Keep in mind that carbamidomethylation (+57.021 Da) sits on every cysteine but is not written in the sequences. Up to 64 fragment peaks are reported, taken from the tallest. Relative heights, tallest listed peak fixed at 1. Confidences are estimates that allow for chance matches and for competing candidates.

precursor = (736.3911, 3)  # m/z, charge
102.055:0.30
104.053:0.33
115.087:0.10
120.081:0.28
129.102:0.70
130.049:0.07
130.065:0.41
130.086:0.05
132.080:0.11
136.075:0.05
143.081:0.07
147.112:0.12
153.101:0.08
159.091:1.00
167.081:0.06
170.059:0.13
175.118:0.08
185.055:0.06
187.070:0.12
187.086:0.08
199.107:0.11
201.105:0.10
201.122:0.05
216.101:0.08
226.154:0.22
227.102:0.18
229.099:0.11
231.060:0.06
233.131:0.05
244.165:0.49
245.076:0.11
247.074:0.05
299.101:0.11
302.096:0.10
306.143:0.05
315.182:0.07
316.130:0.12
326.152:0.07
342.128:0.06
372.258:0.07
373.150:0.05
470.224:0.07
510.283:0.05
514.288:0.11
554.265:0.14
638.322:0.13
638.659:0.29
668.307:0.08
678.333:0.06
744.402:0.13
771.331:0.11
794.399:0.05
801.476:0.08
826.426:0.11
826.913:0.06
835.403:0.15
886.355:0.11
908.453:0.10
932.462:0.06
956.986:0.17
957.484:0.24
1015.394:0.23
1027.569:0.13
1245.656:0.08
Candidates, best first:
1) KDFSTVFLGANPEAIDLLEK | uncertain
Fragment ions: {"imm(E)": 102.06, "imm(F)": 120.08, "y1-H2O": 129.10, "y1-NH3": 130.09, "y1": 147.11, "b2-NH3": 227.10, "y9^2+": 514.29, "b6": 678.33, "y7": 801.48, "y9": 1027.57}
Likely co-fragmented peptide: KPEDWDDEMDGEWEPPMIDNPEFKGEWKPK (5+), giving b2 226.15, y2 244.17, y3 372.26, b4 470.22, y6 744.40, b6 771.33, b7 886.36, y10 1245.66

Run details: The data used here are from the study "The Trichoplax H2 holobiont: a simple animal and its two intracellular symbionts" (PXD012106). The sample material stems from Trichoplax sp. H2. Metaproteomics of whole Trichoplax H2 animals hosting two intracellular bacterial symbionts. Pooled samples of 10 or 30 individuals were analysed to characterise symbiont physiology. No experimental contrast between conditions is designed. Recorded for this sample: material: whole animals. Digestion was done with trypsin. The peptide ions were fragmented by HCD; the mass spectrometer was Q Exactive.